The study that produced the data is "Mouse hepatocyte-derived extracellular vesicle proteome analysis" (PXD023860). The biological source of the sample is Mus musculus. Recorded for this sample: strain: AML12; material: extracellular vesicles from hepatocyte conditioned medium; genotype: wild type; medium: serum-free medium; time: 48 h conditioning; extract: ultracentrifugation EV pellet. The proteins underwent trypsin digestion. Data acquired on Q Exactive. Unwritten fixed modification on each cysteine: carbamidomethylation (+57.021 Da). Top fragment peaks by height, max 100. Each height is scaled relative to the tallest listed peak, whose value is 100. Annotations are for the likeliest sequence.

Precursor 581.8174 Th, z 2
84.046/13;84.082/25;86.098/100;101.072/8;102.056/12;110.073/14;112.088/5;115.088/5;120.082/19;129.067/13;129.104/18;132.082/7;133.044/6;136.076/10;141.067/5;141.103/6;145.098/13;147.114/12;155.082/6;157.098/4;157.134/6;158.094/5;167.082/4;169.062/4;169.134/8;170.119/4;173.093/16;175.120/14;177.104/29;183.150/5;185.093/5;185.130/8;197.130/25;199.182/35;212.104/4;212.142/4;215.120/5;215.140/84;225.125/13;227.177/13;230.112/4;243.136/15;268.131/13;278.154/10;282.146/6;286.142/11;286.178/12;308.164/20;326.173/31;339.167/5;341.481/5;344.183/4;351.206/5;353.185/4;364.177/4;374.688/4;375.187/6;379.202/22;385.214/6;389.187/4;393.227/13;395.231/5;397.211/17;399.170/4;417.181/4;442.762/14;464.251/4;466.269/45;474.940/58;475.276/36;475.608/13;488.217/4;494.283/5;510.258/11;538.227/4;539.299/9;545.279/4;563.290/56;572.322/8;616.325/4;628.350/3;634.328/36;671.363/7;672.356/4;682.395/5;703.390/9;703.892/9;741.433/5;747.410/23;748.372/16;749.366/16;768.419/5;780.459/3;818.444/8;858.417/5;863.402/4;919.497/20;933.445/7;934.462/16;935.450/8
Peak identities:
* 147.114 = y1 +K
* 278.154 = y2 +M
* 379.202 = y3 +T
* 563.290 = y5 +PS
* 282.146 = y5++
* 634.328 = y6 +A
* 747.410 = y7 +L
* 818.444 = y8 +A
* 919.497 = y9 +T
* 243.136 = b2 +EI
* 344.183 = b3 +T
* 129.104 = y1-H2O
* 545.279 = y5-H2O
* 225.125 = b2-H2O
* 326.173 = b3-H2O
* 397.211 = b4-H2O
* 102.056 = a1
* 215.140 = a2
* 268.131 = internal PST-H2O
* 286.142 = internal PST
* 286.178 = internal ITA
* 417.181 = internal PSTM
* 84.046 = Imm-E-H2O
* 84.082 = Imm-K-NH3
* 86.098 = Imm-L/I
Rank 1: EITALAPSTMK picked at isotope +1
ID confidence: 90%
Modifications: none | Elemental formula: C50H88N12O17S | Calculated monoisotopic mass: 1160.6111 Da | Share of listed intensity explained: 43% | Bonds covered: 8 of 10